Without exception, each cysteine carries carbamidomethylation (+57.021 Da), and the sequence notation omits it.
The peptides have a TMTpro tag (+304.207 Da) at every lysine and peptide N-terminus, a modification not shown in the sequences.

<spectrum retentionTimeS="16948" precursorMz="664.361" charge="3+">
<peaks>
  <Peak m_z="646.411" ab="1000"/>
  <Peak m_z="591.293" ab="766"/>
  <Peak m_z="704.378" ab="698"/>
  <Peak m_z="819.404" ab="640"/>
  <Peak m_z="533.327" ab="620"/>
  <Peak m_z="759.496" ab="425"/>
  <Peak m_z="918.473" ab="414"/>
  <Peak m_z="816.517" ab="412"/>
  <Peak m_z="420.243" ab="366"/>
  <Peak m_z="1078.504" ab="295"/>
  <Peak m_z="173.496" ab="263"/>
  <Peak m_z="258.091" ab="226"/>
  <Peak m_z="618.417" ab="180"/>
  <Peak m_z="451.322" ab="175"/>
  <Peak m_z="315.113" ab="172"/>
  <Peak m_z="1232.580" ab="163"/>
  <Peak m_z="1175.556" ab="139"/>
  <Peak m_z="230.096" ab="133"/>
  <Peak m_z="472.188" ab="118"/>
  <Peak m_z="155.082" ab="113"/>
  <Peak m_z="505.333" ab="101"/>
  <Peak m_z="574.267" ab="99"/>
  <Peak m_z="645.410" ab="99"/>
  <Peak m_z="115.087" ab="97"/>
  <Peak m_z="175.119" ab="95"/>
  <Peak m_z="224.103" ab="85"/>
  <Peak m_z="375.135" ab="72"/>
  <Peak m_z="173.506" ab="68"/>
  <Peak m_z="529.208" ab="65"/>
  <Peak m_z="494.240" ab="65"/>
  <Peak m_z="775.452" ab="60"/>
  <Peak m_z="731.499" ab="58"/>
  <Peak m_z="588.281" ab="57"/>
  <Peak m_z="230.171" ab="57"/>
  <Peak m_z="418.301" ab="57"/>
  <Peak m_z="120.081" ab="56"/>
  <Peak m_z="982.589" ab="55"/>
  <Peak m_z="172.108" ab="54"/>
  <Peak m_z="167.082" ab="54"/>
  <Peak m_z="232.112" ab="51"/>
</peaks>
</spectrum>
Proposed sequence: DLLLGPCVDLPMTSR - almost certain, 99%
Bonds covered: 12 of 14
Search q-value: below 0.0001
Measured neutral mass: 1990.061 Da
What each peak is:
155.082 int GP
175.119 y1
230.096 int PC-CO
258.091 int PC
315.113 int GPC
375.135 int CVD
420.243 b1
472.188 int PCVD
494.240 y4
505.333 a2
533.327 b2
574.267 y5-NH3
588.281 y10(2+)
591.293 y5
618.417 a3
646.411 b3
704.378 y6
731.499 a4
759.496 b4
816.517 b5
819.404 y7
918.473 y8
1078.504 y9
1175.556 y10
1232.580 y11

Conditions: The sample was taken from Mus musculus. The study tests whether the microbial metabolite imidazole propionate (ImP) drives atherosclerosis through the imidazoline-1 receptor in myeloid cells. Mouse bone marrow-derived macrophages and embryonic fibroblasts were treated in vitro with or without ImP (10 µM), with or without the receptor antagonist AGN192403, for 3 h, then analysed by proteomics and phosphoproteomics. Enzyme: trypsin. The spectra come from Orbitrap Fusion, and fragmentation was by HCD.